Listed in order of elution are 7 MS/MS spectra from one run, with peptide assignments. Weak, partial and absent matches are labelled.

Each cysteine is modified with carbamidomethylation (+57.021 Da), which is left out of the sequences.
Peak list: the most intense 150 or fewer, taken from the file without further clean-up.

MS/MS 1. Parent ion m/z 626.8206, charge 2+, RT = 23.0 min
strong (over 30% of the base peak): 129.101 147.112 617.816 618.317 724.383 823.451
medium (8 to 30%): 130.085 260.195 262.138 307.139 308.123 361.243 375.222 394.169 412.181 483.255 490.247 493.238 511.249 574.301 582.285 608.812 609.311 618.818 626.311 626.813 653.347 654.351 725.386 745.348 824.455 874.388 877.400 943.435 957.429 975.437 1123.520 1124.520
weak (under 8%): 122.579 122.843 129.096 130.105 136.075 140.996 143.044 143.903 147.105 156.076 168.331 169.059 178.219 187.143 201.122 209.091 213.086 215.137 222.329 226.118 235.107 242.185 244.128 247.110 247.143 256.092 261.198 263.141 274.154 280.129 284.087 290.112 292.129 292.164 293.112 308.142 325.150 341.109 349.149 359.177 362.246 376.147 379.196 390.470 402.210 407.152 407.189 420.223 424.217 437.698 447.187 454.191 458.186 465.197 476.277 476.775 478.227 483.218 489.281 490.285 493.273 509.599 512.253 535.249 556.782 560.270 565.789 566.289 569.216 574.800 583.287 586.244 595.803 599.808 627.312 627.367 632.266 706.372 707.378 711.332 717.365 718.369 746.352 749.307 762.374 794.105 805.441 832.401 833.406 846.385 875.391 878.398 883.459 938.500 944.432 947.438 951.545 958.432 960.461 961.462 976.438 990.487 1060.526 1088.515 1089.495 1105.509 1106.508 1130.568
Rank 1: unidentified

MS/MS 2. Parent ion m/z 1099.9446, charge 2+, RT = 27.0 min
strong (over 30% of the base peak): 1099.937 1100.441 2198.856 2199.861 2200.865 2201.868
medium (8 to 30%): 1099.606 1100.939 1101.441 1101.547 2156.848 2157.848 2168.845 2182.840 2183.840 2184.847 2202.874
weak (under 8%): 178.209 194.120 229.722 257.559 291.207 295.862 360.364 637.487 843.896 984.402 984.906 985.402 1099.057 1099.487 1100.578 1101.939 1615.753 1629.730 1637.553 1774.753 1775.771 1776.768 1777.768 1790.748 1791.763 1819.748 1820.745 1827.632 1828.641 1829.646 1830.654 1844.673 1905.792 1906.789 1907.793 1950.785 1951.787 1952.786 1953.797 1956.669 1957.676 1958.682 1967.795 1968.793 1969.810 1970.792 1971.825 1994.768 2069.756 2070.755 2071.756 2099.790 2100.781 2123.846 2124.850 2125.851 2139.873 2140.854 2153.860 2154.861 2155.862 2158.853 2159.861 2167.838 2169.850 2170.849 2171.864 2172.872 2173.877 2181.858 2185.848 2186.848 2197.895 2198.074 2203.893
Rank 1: none found

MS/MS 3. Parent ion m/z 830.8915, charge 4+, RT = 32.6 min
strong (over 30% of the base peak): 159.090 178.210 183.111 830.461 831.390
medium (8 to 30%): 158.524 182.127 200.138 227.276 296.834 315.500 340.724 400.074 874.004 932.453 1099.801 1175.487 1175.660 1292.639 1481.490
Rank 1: unidentified

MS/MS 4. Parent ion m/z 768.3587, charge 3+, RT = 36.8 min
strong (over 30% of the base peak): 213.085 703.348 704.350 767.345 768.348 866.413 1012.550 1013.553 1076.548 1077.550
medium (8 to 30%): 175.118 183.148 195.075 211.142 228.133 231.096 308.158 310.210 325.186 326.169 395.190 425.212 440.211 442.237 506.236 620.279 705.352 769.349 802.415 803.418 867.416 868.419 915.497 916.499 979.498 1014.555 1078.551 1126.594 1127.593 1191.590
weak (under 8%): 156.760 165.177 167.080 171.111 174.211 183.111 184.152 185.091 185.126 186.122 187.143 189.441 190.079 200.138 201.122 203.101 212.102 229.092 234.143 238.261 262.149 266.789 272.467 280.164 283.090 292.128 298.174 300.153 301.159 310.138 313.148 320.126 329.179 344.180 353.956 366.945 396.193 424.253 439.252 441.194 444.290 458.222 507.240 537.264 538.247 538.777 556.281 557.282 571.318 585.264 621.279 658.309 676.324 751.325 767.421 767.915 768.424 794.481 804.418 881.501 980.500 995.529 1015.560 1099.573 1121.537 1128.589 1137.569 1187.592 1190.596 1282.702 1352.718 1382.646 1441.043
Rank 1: no peptide assigned

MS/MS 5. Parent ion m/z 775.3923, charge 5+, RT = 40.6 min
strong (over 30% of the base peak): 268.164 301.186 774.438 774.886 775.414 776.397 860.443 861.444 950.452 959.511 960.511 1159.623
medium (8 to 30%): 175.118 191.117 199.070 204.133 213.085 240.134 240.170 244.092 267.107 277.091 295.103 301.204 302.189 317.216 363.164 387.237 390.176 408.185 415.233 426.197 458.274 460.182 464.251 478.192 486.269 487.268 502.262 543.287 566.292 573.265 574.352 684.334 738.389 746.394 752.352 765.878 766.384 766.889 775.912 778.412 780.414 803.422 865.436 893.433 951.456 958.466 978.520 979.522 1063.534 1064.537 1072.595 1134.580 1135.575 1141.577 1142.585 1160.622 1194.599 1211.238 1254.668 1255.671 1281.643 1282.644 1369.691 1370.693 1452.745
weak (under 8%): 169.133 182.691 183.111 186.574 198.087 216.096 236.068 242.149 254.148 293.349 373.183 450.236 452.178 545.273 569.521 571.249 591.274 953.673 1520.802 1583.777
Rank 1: no peptide assigned

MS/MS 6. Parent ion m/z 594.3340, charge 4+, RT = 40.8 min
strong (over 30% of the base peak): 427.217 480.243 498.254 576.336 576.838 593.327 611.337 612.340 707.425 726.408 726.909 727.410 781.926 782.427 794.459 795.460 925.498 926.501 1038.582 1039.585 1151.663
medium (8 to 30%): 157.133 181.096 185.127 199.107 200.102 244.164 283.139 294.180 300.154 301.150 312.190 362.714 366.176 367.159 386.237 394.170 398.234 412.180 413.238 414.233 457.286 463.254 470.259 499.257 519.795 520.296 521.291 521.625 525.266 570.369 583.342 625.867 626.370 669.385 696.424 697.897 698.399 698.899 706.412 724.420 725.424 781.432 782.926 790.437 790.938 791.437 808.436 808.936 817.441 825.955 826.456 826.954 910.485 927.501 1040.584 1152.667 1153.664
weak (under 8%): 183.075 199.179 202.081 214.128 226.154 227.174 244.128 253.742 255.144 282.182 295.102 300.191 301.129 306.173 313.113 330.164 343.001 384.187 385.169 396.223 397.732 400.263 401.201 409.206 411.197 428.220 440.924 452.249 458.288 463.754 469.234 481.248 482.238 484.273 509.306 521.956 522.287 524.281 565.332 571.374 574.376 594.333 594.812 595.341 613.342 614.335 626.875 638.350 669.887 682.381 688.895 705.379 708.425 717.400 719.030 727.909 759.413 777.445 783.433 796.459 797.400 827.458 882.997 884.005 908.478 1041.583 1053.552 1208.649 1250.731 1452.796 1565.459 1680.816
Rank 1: none found

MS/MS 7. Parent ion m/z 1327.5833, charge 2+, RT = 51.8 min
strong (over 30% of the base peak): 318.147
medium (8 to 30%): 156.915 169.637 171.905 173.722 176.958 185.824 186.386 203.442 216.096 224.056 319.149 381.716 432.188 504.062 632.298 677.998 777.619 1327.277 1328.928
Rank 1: unidentified

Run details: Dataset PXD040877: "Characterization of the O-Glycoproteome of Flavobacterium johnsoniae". The origin of the sample is Flavobacterium johnsoniae UW101. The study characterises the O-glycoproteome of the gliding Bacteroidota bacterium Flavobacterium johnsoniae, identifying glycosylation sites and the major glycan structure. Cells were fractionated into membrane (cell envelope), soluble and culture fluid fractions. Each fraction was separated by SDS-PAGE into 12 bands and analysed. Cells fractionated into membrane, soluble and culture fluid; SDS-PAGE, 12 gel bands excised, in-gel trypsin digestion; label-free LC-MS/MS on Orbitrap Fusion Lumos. Experimental condition: strain: UW101; material: soluble fraction; extract: SDS-PAGE gel bands, trypsin digest. Digestion was done with trypsin. The spectra were recorded on Orbitrap Fusion Lumos.